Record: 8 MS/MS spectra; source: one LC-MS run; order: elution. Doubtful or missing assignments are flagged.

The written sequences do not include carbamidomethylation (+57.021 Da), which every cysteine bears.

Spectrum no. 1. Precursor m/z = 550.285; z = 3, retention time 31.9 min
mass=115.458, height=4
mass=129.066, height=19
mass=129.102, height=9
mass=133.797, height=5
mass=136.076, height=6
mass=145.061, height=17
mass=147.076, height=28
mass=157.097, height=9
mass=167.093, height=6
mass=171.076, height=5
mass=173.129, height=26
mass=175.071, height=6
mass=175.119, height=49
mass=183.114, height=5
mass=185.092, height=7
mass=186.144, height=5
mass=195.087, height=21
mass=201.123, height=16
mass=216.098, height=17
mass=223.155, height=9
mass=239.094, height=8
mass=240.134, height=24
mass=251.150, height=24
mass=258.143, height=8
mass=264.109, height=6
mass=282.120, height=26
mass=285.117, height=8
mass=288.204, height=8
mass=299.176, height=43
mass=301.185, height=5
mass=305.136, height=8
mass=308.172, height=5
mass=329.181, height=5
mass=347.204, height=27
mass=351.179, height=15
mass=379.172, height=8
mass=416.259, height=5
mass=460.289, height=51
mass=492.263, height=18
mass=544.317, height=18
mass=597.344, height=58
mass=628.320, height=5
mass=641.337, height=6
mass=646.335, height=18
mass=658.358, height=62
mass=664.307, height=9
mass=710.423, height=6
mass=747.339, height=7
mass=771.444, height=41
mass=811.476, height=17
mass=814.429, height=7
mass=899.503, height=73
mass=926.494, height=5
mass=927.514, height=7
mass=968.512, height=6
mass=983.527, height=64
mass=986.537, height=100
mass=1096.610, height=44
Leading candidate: none found
Precursor neutral mass: 1647.833 Da

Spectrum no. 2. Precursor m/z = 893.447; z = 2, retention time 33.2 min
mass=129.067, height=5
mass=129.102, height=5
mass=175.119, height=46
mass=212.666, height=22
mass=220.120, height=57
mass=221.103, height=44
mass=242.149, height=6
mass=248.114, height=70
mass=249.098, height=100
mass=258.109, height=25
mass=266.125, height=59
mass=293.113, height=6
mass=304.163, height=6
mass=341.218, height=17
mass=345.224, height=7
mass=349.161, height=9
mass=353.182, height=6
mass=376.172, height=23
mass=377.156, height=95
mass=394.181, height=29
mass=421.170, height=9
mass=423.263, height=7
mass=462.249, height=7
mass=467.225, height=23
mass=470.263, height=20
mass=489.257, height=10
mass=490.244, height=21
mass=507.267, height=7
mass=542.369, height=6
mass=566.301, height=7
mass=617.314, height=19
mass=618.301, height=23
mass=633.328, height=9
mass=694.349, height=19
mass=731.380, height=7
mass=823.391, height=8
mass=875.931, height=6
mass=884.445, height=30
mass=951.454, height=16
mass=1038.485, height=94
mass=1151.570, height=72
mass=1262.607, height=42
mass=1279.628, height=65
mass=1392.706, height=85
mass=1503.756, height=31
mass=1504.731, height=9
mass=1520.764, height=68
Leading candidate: none found
Precursor neutral mass: 1784.879 Da

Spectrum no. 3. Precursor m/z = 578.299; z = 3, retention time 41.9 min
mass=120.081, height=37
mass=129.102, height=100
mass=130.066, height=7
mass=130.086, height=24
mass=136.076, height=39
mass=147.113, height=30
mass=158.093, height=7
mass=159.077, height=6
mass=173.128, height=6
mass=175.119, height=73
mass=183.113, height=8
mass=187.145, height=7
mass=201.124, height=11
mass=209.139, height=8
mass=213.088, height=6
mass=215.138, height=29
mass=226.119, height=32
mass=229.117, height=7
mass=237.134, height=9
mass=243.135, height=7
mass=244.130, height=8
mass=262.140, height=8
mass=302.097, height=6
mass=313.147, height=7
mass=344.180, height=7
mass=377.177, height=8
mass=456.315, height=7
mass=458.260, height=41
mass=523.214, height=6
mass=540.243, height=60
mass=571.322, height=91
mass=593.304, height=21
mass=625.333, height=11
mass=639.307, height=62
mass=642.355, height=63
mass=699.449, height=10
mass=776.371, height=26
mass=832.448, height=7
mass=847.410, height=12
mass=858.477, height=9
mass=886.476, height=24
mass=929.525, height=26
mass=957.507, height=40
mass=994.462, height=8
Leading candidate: none found
Precursor neutral mass: 1731.875 Da

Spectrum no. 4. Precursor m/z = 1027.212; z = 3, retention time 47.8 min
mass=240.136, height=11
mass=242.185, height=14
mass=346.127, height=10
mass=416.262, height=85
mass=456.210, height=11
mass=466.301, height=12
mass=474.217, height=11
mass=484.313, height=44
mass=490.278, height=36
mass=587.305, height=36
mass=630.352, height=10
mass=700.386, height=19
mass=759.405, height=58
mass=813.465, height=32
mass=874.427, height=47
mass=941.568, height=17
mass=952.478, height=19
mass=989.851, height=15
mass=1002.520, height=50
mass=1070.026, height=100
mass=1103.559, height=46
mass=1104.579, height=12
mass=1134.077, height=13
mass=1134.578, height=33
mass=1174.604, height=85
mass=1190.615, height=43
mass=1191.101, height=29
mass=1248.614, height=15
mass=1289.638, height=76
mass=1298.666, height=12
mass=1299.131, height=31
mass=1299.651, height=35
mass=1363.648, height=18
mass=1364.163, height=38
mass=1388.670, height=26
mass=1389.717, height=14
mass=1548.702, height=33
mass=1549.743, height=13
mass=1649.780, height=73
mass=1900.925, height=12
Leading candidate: none found
Precursor neutral mass: 3078.614 Da

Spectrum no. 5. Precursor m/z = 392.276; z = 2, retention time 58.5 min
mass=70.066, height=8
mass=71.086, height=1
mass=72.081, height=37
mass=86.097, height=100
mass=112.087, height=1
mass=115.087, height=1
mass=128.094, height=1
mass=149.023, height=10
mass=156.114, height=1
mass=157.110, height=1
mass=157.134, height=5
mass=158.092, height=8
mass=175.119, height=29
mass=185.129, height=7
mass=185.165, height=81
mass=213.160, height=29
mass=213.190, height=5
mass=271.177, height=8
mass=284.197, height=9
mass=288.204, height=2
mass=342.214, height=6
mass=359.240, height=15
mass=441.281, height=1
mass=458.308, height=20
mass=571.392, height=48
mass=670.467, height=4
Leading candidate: IVVLALR, probability 0.75; or IVLVALR, probability 0.15
Two adjacent residues could be the other way round.
Precursor neutral mass: 782.537 Da
Annotated peaks (best match):
| m/z | ion |
|---|---|
| 175.119 | y_1 |
| 288.204 | y_2 |
| 359.240 | y_3 |
| 571.392 | y_5 |
| 670.467 | y_6 |
| 213.160 | b_2 |
| 157.110 | y_1-H2O |
| 158.092 | y_1-NH3 |
| 271.177 | y_2-NH3 |
| 342.214 | y_3-NH3 |
| 185.165 | a_2 |
| 157.134 | internal-LA-CO |
| 185.129 | internal-LA |
| 284.197 | internal-VLA |
| 72.081 | V immonium |
| 86.097 | L/I immonium |
| 112.087 | R-NH3 immonium |

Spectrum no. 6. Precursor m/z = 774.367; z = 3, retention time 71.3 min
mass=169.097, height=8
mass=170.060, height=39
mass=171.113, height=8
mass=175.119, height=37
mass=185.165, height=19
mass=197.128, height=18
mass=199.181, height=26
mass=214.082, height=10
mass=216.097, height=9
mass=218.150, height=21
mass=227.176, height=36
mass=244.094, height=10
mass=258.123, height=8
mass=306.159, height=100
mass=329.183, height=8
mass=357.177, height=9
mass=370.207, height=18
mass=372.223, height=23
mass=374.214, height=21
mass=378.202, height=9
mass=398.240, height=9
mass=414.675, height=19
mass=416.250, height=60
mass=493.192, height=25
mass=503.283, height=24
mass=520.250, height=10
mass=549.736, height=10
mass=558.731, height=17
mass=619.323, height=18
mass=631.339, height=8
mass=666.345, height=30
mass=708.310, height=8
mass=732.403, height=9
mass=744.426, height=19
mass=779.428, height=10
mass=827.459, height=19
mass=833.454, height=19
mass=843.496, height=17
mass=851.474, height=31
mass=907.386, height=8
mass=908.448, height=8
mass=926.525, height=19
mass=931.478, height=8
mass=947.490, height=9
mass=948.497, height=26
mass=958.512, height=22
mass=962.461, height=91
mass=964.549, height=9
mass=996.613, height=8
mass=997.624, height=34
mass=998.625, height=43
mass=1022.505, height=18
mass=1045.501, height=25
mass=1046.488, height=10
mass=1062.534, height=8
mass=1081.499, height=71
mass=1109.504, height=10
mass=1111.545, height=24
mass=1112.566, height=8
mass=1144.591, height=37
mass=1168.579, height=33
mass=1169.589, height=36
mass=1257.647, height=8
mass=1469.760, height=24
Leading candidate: no confident match
Precursor neutral mass: 2320.079 Da

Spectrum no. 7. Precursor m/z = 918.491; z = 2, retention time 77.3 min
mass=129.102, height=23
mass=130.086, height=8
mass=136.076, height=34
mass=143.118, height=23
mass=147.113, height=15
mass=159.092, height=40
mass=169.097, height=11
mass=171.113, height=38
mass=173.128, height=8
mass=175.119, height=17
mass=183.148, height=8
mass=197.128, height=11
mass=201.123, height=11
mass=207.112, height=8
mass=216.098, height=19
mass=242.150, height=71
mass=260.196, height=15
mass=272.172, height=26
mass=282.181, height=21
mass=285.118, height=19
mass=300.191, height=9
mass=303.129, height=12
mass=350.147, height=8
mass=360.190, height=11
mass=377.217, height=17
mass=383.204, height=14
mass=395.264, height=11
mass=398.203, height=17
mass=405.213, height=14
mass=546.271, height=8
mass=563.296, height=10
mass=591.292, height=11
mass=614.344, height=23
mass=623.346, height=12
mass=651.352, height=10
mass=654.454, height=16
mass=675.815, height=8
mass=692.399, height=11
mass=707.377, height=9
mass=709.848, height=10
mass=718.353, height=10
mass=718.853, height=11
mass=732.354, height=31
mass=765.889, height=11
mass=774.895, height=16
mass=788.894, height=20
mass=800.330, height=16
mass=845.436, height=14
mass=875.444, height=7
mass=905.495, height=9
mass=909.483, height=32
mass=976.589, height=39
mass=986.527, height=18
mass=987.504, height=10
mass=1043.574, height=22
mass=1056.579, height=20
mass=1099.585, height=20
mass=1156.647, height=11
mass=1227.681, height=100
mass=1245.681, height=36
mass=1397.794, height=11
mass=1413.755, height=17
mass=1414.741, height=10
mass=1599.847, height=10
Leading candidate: unidentified
Precursor neutral mass: 1834.967 Da

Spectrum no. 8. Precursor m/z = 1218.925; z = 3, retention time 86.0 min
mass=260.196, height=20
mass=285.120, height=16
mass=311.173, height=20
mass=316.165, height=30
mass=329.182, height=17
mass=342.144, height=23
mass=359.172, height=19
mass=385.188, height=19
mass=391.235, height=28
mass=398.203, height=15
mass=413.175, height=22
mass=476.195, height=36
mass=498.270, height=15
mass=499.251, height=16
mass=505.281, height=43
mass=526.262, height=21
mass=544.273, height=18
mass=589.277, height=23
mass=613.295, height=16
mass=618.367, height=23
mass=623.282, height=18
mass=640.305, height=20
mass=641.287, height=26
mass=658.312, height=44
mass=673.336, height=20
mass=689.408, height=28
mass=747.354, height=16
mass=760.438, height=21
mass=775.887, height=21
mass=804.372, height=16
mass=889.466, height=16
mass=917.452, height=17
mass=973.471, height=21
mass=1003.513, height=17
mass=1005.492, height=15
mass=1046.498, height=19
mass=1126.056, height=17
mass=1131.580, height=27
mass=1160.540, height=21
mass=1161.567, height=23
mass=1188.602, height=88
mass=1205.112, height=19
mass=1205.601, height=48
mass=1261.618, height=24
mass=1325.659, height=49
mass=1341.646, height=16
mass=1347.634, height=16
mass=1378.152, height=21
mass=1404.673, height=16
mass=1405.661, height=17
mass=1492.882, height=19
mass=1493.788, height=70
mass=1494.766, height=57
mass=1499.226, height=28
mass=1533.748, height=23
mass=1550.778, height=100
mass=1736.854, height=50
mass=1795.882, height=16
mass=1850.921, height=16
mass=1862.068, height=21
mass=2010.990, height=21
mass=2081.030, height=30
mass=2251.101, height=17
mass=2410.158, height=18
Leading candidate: LAGSSGANPFACISAGIACLWGPAHGGANEAALNMLK, probability 0.90; or LAGSSGANPFACIASGIACLWGPAHGGANEAALNMLK, probability 0.05
The evidence is split between these peptides.
Precursor neutral mass: 3653.753 Da
Stretches of unproven order: L1-S4, S5-A7, P9-A11, G16-I17, C19-L20, G22-A24, G27-A28, L36-K37
Annotated peaks (best match):
| m/z | ion |
|---|---|
| 260.196 | y_2 |
| 391.235 | y_3 |
| 505.281 | y_4 |
| 618.367 | y_5 |
| 689.408 | y_6 |
| 760.438 | y_7 |
| 889.466 | y_8 |
| 1003.513 | y_9 |
| 1131.580 | y_11 |
| 1188.602 | y_12 |
| 1325.659 | y_13 |
| 1550.778 | y_16 |
| 775.887 | y_16^2+ |
| 1736.854 | y_17 |
| 1005.492 | y_19^2+ |
| 2081.030 | y_20 |
| 2251.101 | y_22 |
| 1126.056 | y_22^2+ |
| 1161.567 | y_23^2+ |
| 1205.112 | y_24^2+ |
| 1261.618 | y_25^2+ |
| 1341.646 | y_26^2+ |
| 1499.226 | y_29^2+ |
| 329.182 | b_4 |
| 544.273 | b_7 |
| 658.312 | b_8 |
| 973.471 | b_11 |
| 1404.673 | b_15 |
| 1533.748 | y_16-NH3 |
| 311.173 | b_4-H2O |
| 398.203 | b_5-H2O |
| 526.262 | b_7-H2O |
| 640.305 | b_8-H2O |
| 641.287 | b_8-NH3 |
| 316.165 | internal-PFA |
| 359.172 | internal-NPF |
| 476.195 | internal-PFAC |
| 589.277 | internal-PFACI |

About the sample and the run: Sample origin: Hyphomicrobium sp. MC8b. Sample conditions: strain: MC8b; material: cells; medium: mineral minimal medium; time: exponential phase; genome: PRJEB40967. enzyme=trypsin. Data acquired on Q Exactive HF.